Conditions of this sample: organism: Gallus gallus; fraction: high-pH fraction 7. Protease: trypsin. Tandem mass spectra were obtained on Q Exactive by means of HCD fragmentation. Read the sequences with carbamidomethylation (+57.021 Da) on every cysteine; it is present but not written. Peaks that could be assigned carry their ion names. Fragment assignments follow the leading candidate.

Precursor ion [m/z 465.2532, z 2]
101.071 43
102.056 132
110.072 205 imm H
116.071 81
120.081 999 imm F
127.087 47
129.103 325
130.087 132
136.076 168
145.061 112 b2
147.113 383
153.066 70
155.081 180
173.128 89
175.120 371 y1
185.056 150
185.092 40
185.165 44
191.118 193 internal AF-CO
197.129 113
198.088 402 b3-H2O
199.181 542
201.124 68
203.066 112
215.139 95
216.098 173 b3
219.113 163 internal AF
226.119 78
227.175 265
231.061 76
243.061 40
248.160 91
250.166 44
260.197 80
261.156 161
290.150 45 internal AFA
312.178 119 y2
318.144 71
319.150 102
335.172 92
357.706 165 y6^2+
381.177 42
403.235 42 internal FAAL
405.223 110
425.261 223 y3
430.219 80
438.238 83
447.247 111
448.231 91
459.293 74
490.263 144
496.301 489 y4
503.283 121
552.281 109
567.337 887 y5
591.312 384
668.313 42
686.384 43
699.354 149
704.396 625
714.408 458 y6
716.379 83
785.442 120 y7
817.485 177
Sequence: GSAFAALHR
Confidence in the match: 0.99
Elemental formula: C41H64N14O11
Precursor error: +4.2 ppm
Matched intensity: 45%
Order not shown by the fragments: G1-S2